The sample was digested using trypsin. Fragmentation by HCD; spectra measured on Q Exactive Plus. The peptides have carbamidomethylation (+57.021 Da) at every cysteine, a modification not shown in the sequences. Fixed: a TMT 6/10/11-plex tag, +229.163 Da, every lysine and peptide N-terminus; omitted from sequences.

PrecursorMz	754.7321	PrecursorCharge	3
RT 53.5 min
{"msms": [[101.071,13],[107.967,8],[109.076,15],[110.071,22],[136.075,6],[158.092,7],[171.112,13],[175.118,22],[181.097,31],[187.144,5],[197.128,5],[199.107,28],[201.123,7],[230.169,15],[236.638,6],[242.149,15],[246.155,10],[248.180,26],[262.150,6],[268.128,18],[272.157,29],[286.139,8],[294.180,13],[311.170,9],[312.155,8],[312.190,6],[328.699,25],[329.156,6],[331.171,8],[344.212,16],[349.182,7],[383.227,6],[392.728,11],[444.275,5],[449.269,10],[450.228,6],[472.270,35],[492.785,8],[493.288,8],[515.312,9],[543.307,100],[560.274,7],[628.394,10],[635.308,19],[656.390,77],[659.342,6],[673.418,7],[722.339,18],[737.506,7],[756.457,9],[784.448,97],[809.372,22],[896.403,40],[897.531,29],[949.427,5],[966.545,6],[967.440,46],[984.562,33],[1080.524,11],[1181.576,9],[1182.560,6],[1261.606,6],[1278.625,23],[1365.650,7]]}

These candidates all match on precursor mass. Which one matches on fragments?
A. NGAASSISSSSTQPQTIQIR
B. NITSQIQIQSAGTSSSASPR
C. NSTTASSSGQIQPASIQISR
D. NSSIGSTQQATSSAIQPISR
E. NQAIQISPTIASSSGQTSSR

E; NQAIQISPTIASSSGQTSSR.

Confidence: confident, 99%
Matched peaks: 101.071 Imm-Q; 158.092 y(1)-NH3; 171.112 int(PT-CO); 175.118 y(1); 181.097 int(PT-H2O); 199.107 int(PT); 201.123 int(IS); 230.169 tag ion; 242.149 int(IQ); 262.150 y(2); 268.128 int(SPT-H2O); 272.157 int(IAS); 286.139 int(SPT); 294.180 int(PTI-H2O); 312.190 int(PTI); 331.171 y(3)-H2O; 344.212 b(1); 349.182 y(3); 383.227 int(PTIA); 444.275 a(2); 450.228 y(4); 472.270 b(2); 515.312 a(3); 543.307 b(3); 560.274 y(5)-H2O; 628.394 a(4); 635.308 y(6); 656.390 b(4); 722.339 y(7); 756.457 a(5); 784.448 b(5); 809.372 y(8); 896.403 y(9); 897.531 b(6); 949.427 y(10)-H2O; 966.545 b(7)-H2O; 967.440 y(10); 984.562 b(7); 1080.524 y(11); 1181.576 y(12); 1261.606 y(13)-NH3; 1278.625 y(13); 1365.650 y(14)